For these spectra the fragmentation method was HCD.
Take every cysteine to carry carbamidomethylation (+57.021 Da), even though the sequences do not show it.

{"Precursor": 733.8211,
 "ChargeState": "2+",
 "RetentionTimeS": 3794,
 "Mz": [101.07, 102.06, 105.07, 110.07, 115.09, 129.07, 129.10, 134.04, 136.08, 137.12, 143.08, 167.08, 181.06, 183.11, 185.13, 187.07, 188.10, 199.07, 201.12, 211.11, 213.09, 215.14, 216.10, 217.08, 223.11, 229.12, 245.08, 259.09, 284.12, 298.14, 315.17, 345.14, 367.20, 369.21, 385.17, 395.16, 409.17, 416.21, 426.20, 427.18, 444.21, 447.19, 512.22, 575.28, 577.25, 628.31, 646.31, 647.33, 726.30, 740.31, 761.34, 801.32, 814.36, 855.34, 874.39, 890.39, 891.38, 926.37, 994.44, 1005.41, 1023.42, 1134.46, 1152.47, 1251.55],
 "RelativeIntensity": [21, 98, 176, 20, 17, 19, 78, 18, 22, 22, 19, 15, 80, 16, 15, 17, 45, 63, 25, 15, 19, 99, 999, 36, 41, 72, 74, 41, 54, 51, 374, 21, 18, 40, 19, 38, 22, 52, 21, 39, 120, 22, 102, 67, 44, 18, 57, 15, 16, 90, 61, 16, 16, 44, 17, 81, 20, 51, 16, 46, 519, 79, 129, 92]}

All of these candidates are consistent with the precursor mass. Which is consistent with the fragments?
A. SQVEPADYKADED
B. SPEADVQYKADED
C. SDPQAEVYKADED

A; SQVEPADYKADED. Matched b and y ions stand at 13 for A, 5 for B and 4 for C.

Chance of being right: 99%
Fragment annotation: 101.07 [Imm-Q] | 102.06 [Imm-E] | 134.04 [y1] | 136.08 [Imm-Y] | 187.07 [int(AD)] | 188.10 [a2] | 199.07 [b2-17] | 201.12 [int(VE-28)] | 211.11 [int(VE-18)] | 216.10 [b2] | 229.12 [int(VE)] | 245.08 [y2-18] | 284.12 [int(PAD)] | 298.14 [b3-17] | 315.17 [b3] | 416.21 [a4] | 426.20 [b4-18] | 427.18 [b4-17] | 444.21 [b4] | 447.19 [int(PADY)] | 512.22 [y9^2] | 575.28 [int(PADYK)] | 577.25 [y5] | 646.31 [int(PADYKA)] | 740.31 [y6] | 855.34 [y7] | 890.39 [b8] | 926.37 [y8] | 1005.41 [y9-18] | 1023.42 [y9] | 1134.46 [y10-18] | 1152.47 [y10] | 1251.55 [y11]